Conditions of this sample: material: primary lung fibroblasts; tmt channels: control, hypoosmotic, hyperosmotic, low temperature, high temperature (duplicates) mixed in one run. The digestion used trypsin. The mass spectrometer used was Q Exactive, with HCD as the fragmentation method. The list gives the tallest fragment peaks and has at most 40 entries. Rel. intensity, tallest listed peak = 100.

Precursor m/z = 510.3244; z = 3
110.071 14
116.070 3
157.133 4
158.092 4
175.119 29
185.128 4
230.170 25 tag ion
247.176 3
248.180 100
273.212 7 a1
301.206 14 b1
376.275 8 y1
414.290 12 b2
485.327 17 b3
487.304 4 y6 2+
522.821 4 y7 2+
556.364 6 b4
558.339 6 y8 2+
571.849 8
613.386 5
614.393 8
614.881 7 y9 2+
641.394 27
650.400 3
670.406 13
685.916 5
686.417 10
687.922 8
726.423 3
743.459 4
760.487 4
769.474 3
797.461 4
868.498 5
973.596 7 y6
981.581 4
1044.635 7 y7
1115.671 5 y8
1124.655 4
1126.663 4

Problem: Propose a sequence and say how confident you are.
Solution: (tmt)-ALAAAERLQK(tmt)
ID confidence: 0.99

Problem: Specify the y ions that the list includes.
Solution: y1, y6, y7, y8 and y9.